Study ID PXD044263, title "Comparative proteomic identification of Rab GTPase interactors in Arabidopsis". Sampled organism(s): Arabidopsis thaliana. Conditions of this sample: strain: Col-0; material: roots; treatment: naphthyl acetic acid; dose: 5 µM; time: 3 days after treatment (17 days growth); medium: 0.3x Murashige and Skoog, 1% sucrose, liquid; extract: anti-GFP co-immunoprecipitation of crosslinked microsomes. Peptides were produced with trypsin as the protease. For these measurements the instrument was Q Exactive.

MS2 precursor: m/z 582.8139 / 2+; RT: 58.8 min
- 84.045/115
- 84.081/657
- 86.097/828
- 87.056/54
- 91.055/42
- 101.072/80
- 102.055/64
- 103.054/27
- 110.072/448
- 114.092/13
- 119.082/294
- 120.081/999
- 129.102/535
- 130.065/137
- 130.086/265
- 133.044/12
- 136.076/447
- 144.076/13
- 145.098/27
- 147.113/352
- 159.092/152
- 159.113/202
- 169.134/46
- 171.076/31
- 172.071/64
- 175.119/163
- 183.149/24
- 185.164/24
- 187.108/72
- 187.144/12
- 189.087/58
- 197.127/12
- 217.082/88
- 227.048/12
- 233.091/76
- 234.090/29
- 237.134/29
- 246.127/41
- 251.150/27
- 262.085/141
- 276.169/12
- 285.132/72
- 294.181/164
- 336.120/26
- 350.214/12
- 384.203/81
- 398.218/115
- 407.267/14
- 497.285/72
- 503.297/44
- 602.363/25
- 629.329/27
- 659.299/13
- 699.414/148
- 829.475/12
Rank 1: TC(cam)LFHVLFK, probability 95%
Modifications: carbamidomethylation on C2
Calculated monoisotopic mass: 1163.6161 Da
Measured neutral mass: 1163.613 Da
Order not fixed by the main ion series: T1-C2, L3-H5
Explained peaks: 84.081 [imm(K-NH3)] | 86.097 [imm(L/I)] | 110.072 [imm(H)] | 120.081 [imm(F)] | 129.102 [y1-H2O] | 130.086 [y1-NH3] | 133.044 [imm(C(cam))] | 147.113 [y1] | 234.090 [a2] | 237.134 [internal HV] | 262.085 [b2] | 285.132 [internal FH] | 294.181 [y2] | 384.203 [internal FHV] | 398.218 [internal LFH] | 407.267 [y3] | 497.285 [internal LFHV] | 659.299 [b5]
Probably mixed in: LRETEWSFPVQVTR, 3+, precursor 583.31. Ions: 175.119 [y1] | 276.169 [y2] | 503.297 [y4] | 602.363 [y5] | 629.329 [b5] | 699.414 [y6]